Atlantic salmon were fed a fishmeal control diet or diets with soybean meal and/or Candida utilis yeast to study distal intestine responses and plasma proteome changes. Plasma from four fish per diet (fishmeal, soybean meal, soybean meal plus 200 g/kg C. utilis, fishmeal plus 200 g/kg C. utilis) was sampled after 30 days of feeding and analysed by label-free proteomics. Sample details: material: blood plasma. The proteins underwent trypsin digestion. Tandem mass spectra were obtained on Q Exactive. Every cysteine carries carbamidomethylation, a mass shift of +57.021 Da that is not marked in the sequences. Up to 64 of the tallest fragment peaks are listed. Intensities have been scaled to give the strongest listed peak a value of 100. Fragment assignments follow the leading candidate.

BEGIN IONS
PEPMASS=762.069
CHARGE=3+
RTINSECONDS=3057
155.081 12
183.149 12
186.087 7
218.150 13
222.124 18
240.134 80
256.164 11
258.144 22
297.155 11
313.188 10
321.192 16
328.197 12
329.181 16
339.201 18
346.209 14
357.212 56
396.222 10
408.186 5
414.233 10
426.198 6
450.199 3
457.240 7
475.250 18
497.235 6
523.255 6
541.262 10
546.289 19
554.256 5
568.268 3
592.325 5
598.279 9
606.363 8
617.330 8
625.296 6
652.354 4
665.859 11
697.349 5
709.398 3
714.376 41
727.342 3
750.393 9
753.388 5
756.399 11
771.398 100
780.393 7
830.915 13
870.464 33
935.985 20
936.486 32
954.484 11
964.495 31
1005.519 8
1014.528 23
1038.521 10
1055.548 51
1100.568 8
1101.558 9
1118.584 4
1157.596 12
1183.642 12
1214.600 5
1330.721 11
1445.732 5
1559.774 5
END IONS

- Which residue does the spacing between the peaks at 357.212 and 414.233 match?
  Between the peaks lies a gap of 57.021, matching glycine (G), for which the residue mass is 57.021.

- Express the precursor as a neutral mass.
  2283.185 Da [(m/z − 1.00728) × 3].

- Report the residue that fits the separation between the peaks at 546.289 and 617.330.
  gap=71.041; residue=alanine (A); residue mass=71.037

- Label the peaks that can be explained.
  y2 218.150, y3 346.209, y4 475.250, y5 546.289, y6 617.330, y7 714.376, y8 771.398, y9 870.464, y11 1055.548, y12 1183.642, y12(2+) 592.325, y13 1330.721, y13(2+) 665.859, y14 1445.732, y15 1559.774, y15(2+) 780.393, y16(2+) 830.915, y18(2+) 935.985, y19(2+) 964.495, b2 258.144, b3 357.212, b4 414.233, b9 954.484, b10 1101.558, y3-H2O 328.197, y3-NH3 329.181, y4-H2O 457.240, y7-NH3 697.349, y8-H2O 753.388, y11-NH3 1038.521, y20-NH3(2+) 1005.519, b2-H2O 240.134, b3-H2O 339.201, b4-H2O 396.222, b6-H2O 606.363, b9-H2O 936.486, precursor-NH3(3+) 756.399, int GP 155.081, int GQ 186.087, int GPAA 297.155, int PAAEQ 497.235, int PLTND 541.262, int PAAEQA 568.268

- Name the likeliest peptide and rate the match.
  EKVGPLTNDFKGQVGPAAEQAK [99%]

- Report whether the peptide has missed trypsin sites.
  The chain stayed uncut after K2 and K11, which makes 2.

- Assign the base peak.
  The signal at m/z 771.398 is annotated y8: the last 8 residues (GPAAEQAK), charge 1+.

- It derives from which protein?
  Apolipoprotein A-I (APOA1, B5XBH3), residues 225 to 246.